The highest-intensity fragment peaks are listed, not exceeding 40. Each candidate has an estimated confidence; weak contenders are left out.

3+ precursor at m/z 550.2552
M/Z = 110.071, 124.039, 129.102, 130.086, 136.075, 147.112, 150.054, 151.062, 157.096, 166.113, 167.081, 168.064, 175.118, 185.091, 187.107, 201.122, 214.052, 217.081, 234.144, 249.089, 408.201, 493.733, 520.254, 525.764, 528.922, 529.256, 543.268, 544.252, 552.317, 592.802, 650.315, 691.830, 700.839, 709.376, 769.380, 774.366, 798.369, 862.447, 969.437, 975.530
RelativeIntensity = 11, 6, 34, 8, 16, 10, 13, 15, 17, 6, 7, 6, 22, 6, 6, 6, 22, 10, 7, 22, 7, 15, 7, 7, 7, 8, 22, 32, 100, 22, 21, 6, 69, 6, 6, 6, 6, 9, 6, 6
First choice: TM(ox)TDVVGNPEEERR 99%
Mods: oxidation on M2 | Formula: C65H109N21O27S | Mass error: -5.1 ppm | Intensity explained: 55% | Bonds covered: 8 of 13 | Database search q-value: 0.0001 | Neutral mass: 1647.744 Da
Annotated peaks: 700.839 y12++, 129.102 int. VG-CO, 544.252 precursor-H2O+++, 249.089 b2, 543.268 y9++, 592.802 y10++, 175.118 y1, 650.315 y11++, 157.096 int. VG, 493.733 y8++, 217.081 int. TD, 529.256 precursor-CH4SO+++ iso1, 528.922 precursor-CH4SO+++, 408.201 y6++, 185.091 b2-CH4SO, 166.113 y2++, 969.437 y8-NH3, 691.830 y12-H2O++, 798.369 y6-NH3

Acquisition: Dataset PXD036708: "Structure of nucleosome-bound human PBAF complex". Sampled organism(s): Homo sapiens. Recorded for this sample: strain: Expi293F; material: purified recombinant PBAF complex bound to acetylated nucleosome; treatment: DSS cross-linking with ADP-BeF3. The proteins underwent trypsin digestion. Fragmentation was carried out by HCD, with Q Exactive as the instrument.